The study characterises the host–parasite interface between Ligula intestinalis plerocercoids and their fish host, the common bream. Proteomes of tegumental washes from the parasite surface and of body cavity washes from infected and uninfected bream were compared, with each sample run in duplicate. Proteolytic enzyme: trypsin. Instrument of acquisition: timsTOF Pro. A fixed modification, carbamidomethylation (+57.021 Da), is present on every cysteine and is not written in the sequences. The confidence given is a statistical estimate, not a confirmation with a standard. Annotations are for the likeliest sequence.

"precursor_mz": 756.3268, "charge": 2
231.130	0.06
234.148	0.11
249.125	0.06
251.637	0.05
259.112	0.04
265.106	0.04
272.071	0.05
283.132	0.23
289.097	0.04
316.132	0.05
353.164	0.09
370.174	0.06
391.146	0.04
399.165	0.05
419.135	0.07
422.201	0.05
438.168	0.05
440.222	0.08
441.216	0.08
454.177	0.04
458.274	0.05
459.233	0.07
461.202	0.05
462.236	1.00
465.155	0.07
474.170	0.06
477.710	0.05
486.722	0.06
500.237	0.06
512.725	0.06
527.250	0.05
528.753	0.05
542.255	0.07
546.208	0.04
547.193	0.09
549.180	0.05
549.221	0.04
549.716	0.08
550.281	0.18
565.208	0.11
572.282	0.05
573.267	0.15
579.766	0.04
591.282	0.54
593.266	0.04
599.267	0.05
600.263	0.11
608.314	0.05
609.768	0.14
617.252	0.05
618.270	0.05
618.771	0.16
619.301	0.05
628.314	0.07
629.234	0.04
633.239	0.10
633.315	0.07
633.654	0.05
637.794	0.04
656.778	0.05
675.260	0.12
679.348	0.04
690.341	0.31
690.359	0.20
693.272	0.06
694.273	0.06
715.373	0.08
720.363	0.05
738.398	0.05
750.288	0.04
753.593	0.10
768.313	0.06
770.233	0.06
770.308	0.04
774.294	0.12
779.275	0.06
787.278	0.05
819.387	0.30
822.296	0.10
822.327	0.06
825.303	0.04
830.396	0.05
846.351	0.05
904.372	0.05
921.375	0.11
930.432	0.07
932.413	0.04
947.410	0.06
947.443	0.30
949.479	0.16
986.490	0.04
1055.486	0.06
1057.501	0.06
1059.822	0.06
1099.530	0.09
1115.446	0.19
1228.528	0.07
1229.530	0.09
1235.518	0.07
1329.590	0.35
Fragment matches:
234.148 y2 +SK
462.236 y4 +PM
591.282 y5 +E
690.341 y6 +V
819.387 y7 +E
947.443 y8 +Q
1235.518 y10 +CQ
618.270 y10++
565.208 b4
693.272 b5 +Q
822.296 b6 +E
921.375 b7 +V
573.267 y5-H2O
930.432 y8-NH3
1057.501 y9-H2O
609.768 y10-NH3++
259.112 b2-H2O
419.135 b3-H2O
547.193 b4-H2O
675.260 b5-H2O
249.125 a2
289.097 int CQ
316.132 int PMS
Putative peptide: EFCQQEVEPMSK
Reliability: 99%
Modified residues: only the fixed ones
Calculated monoisotopic mass: 1510.6432 Da
Precursor mass error: -2.8 ppm
Intensity explained: 42%
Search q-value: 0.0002